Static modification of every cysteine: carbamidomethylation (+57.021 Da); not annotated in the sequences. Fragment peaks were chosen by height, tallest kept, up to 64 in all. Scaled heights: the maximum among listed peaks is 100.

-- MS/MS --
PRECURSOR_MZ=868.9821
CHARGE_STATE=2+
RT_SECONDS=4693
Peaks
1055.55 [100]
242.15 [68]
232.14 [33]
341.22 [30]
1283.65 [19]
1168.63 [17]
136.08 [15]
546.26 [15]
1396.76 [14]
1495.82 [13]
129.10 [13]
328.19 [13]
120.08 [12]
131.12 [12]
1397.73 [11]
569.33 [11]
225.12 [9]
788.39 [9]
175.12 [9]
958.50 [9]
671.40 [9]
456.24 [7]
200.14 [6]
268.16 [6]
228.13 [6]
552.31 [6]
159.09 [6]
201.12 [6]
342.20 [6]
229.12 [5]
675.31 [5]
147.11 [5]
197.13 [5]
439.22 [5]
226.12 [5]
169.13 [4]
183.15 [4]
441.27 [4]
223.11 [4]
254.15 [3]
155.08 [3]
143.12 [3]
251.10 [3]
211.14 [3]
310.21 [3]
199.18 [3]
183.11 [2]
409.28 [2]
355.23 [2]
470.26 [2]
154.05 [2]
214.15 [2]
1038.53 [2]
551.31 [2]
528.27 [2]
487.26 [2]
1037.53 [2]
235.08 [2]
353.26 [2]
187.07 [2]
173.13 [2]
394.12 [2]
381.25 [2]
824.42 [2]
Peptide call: IQVLDLPGIIEGAADGR (prob. 0.99)
Modifications: none | Formula: C76H129N21O25 | Theoretical neutral mass: 1735.9468 Da | Backbone bonds with an ion: 11 of 16 | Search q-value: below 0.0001 | Protein match: Uncharacterized protein (PHATRDRAFT_51277, B7GDU6) | Location: 117-133 | Residues the ladder does not order: I1-Q2, G8-I9, G12-D15
What each peak is:
- y11, 1055.55
- b2, 242.15
- y2, 232.14
- b3, 341.22
- y13, 1283.65
- y12, 1168.63
- y6, 546.26
- y14, 1396.76
- y15, 1495.82
- internal VLD, 328.19
- b5, 569.33
- b2-NH3, 225.12
- y8, 788.39
- y1, 175.12
- y10, 958.50
- internal QVLD, 456.24
- internal QV-CO, 200.14
- internal LPG, 268.16
- internal QV, 228.13
- b5-NH3, 552.31
- internal LD-CO, 201.12
- internal LDL, 342.20
- internal LD, 229.12
- y7, 675.31
- internal LP-CO, 183.15
- internal VLDL, 441.27
- internal PG, 155.08
- internal LP, 211.14
- a2, 214.15
- y11-NH3, 1038.53
- b5-H2O, 551.31
- y11²⁺, 528.27
- y11-H2O, 1037.53
- internal EG, 187.07
- internal LPGI, 381.25

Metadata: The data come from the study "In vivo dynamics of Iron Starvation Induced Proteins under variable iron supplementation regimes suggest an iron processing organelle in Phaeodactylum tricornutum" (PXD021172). The analysed material came from Phaeodactylum tricornutum. Sample details: material: cells. Proteins were cut into peptides with trypsin. Acquisition was done on Q Exactive Plus.